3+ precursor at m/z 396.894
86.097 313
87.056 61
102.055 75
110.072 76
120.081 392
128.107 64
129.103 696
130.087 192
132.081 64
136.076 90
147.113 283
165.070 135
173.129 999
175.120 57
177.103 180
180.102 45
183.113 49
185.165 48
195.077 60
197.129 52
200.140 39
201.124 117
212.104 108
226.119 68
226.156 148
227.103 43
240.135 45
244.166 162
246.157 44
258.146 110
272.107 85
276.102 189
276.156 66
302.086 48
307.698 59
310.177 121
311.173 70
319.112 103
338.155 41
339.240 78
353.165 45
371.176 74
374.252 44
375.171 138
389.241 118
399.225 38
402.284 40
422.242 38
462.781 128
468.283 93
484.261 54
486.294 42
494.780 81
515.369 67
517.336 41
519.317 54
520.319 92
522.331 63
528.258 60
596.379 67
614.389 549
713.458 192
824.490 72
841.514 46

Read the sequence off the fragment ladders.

The uncharged mass of the precursor at m/z 396.894 (3+) is 1187.660 Da.

We read the y series from the C-terminus, starting from water plus a proton (19.018):
y1 147.113: +128.095 = K
y2 276.156: +129.043 = E
y3 389.241: +113.085 = L/I
y4 517.336: +128.095 = K
y5 614.389: +97.053 = P
y6 713.458: +99.069 = V
y7 841.514: +128.056 = Q
What is left from the last y ion to MH+: 347.15 = a gap (residues unknown)

Partial sequence: (347.15 Da)QVPKLEK. L = Leu or Ile.

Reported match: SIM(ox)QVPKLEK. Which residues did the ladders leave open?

Gap 347.15 -> SIM(ox) (347.151)
Calculated mass 1187.658 Da; observed 1187.660 Da.

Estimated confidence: 99%
Matched peaks: immonium L/I = 86.097; immonium E = 102.055; y1-H2O = 129.103; y1-NH3 = 130.087; y1 = 147.113; a2 = 173.129; b2-H2O = 183.113; int VP = 197.129; b2 = 201.124; int PK = 226.156; y2-H2O = 258.146; int M(ox)Q = 276.102; y2 = 276.156; y5 2+ = 307.698; int PKL = 339.240; int M(ox)QV = 375.171; y3 = 389.241; y8-CH4SO 2+ = 462.781; int PKLE = 468.283; y8 2+ = 494.780; y4 = 517.336; y5-H2O = 596.379; y5 = 614.389; y6 = 713.458; y7-NH3 = 824.490; y7 = 841.514